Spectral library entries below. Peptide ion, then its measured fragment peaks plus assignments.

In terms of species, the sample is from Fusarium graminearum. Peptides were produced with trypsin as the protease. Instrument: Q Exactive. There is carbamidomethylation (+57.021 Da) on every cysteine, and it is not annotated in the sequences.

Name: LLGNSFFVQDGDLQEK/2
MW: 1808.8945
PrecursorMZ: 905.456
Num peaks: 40
199.181 84 a2
227.176 39 b2
240.135 11
241.093 14 int. GNS-H2O
258.146 20 y2-H2O
259.104 22 int. GNS
276.156 19 y2
284.198 13 b3
285.156 15 int. LGN
353.219 16
361.152 20
382.176 13 int. SFF
386.203 20 y3-H2O
387.188 23 y3-NH3
389.146 19
404.214 23 y3
440.252 13
450.238 12
474.237 19
502.232 12
512.201 12
517.300 56 y4
529.228 13
587.322 13
632.329 12
649.300 12
689.349 71 y6
777.392 13
804.375 50 y7
897.397 12
914.423 23 y8-H2O
915.408 70 y8-NH3
932.434 59 y8
1031.503 100 y9
1178.572 92
1325.635 39 y11
1412.683 27 y12
1566.707 11 y14-NH3
1583.750 26 y14
1584.727 24
Assignment confidence: 0.99

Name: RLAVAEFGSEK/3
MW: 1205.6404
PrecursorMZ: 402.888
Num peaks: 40
84.045 29 imm. E-H2O
84.082 31 imm. K-NH3
86.097 56 imm. L/I
87.056 7
102.056 50 imm. E
110.072 12
120.081 100 imm. F
129.103 36 y1-H2O
130.087 22 y1-NH3
136.076 7
143.118 7 int. AV-CO
147.113 38 y1
157.134 7
171.113 6 int. AV
173.093 8 y3-H2O++
173.129 47
175.120 12
201.087 9 int. AE
201.123 7
207.113 13
210.025 6
231.114 8
244.166 7
258.145 17 y2-H2O
259.108 8
276.156 8 y2
313.236 16 a3
341.230 58 b3
363.187 13 y3
412.304 42 a4
420.210 49 y4
440.299 72 b4
483.341 22 a5
511.337 54 b5
567.279 40 y5
612.385 18 a6
640.379 36 b6
678.311 14 y6-H2O
696.320 10 y6
767.357 9 y7
Assignment confidence: 0.99

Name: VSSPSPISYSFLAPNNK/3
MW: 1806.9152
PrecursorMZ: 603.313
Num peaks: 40
129.103 19 y1-H2O
136.076 40 imm. Y
141.102 7
147.113 8 y1
159.092 9
159.113 7 a2
169.098 8 b2-H2O
171.149 12
173.056 7
183.150 12
185.093 10 int. SP
187.108 7 b2
199.145 12
200.140 19
212.104 8 int. PN
223.108 10
233.166 7
244.094 9
256.130 10 b3-H2O
258.144 9
261.157 16 y2
280.166 8 int. SPI-H2O
298.179 8 int. SPI
320.125 7
326.146 7 int. PNN
348.190 9 int. SFL
375.195 9
395.231 9 int. PSPI
455.227 16 y4-NH3
472.253 100 y4
526.264 9 y5-NH3
543.290 56 y5
646.355 9
656.375 32 y6
733.387 16
734.393 17
803.444 15 y7
890.477 14 y8
904.493 9
1140.571 11 y10
Assignment confidence: 0.99

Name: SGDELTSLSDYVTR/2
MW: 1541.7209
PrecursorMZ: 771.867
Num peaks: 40
110.072 9
120.081 5
129.103 18
136.076 4 imm. Y
145.061 11 b2
147.113 5
175.120 9 y1
188.104 5
215.140 8 int. LT
226.119 6
233.165 4
242.077 4 b3-H2O
243.134 6 int. EL
244.130 5
245.077 20 int. DE
260.088 34 b3
276.167 6 y2
302.099 6 int. GDE
326.099 5
328.150 4
343.125 4
358.162 8 int. DEL
361.136 11 a4
371.120 12 b4-H2O
375.237 5 y3
389.131 24 b4
456.209 5
457.194 8
474.219 8 a5
484.201 5 b5-H2O
502.215 5 b5
538.300 26 y4
653.328 11 y5
740.359 42 y6
853.444 24 y7
940.476 60 y8
1023.514 5 y9-H2O
1041.524 100 y9
1136.597 4 y10-H2O
1154.608 23 y10
Assignment confidence: 0.99

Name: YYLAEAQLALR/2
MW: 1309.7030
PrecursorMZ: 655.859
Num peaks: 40
91.055 3
119.050 2
120.081 9
129.103 2
136.076 100 imm. Y
157.134 6 int. LA-CO
175.119 15 y1
185.129 8 int. LA
199.108 2
201.088 2 int. AE
210.027 2
219.150 3
227.103 3
249.161 7 int. YL-CO
272.125 2 int. AEA
277.155 5 int. YL
288.203 4 y2
299.140 97 a2
313.187 2 int. AQL
314.172 3 int. LAE
327.135 51 b2
348.193 4 int. YLA
359.241 5 y3
380.146 2
440.219 8 b3
472.326 9 y4
583.356 2 y5-NH3
600.385 12 y5
653.310 5
671.422 34 y6
782.342 3
782.470 2
800.315 2
800.465 38 y7
853.485 2 y8-H2O
871.503 74 y8
879.406 8
967.559 2 y9-NH3
984.587 70 y9
1147.660 6 y10
Assignment confidence: 0.99